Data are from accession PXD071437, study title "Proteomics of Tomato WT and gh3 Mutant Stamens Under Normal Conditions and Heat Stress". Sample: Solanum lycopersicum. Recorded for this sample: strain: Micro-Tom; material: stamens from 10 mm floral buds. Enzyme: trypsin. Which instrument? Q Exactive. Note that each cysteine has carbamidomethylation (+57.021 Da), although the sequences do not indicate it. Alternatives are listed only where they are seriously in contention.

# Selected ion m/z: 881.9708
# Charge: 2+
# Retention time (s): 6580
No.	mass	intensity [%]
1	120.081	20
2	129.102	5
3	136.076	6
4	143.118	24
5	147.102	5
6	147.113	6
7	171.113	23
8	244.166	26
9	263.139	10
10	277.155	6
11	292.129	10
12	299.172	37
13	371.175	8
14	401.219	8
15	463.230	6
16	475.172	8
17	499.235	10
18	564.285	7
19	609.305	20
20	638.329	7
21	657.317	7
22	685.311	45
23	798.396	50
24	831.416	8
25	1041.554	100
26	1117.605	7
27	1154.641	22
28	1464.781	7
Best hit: GIQYFIPICQWLPK
Estimated probability: 99%
Formula: C86H127N19O19S; Monoisotopic mass: 1761.9276 Da; Mass error: -0.3 ppm; Explained intensity: 86%; Backbone bonds with an ion: 7 of 13; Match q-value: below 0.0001; From protein: STAS domain-containing protein (A0A3Q7J3A4); Order not shown by the fragments: G1-I2, Y4-F5, P7-I8, C9-L12
Peak labels:
mz,ion
120.081,Imm-F
129.102,y1-H2O
136.076,Imm-Y
143.118,a2
147.113,y1
171.113,b2
244.166,y2
292.129,internal-QY
299.172,b3
371.175,internal-PIC
499.235,internal-PICQ
609.305,b5
685.311,internal-PICQW
798.396,internal-PICQWL
831.416,y6
1041.554,y8
1154.641,y9
1464.781,y11